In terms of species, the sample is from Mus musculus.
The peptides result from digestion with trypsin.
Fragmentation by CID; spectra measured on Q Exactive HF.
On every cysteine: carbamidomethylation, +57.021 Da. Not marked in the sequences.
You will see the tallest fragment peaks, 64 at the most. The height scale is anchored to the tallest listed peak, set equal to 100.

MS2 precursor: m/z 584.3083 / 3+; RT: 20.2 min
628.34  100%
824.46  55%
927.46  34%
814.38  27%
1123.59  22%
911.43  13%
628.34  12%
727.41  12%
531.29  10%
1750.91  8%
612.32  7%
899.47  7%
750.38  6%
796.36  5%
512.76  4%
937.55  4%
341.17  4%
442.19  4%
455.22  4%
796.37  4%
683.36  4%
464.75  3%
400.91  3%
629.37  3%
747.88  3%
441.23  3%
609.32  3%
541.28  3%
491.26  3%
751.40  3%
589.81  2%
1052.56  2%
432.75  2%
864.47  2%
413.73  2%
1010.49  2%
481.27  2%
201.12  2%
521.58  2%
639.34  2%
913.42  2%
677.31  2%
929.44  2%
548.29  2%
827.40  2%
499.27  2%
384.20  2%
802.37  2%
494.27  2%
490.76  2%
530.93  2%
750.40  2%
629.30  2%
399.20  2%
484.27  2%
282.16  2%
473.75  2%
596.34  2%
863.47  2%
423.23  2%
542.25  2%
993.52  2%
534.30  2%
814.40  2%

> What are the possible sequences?
PM(ox)KPAASDLPVPAEGVR, probability 90%

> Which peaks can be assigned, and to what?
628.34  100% ?
824.46  55% y8
927.46  34% b9
814.38  27% b8
1123.59  22% b11
911.43  13% ?
628.34  12% y6
727.41  12% y7
531.29  10% y5
1750.91  8% parent
612.32  7% b6
899.47  7% a9
750.38  6% b8-CH4SO
796.36  5% ?
512.76  4% b10++
937.55  4% y9
341.17  4% b7-H2O++
442.19  4% ?
455.22  4% b9-H2O++
796.37  4% b8-H2O
683.36  4% ?
464.75  3% ?
400.91  3% ?
629.37  3% ?
747.88  3% ?
441.23  3% ?
609.32  3% ?
541.28  3% b5
491.26  3% ?
751.40  3% ?
589.81  2% ?
1052.56  2% y10
432.75  2% ?
864.47  2% ?
413.73  2% ?
1010.49  2% ?
481.27  2% ?
201.12  2% ?
521.58  2% ?
639.34  2% ?
913.42  2% ?
677.31  2% ?
929.44  2% ?
548.29  2% ?
827.40  2% ?
499.27  2% ?
384.20  2% ?
802.37  2% ?
494.27  2% ?
490.76  2% ?
530.93  2% ?
750.40  2% ?
629.30  2% ?
399.20  2% ?
484.27  2% ?
282.16  2% ?
473.75  2% ?
596.34  2% ?
863.47  2% ?
423.23  2% ?
542.25  2% ?
993.52  2% ?
534.30  2% ?
814.40  2% ?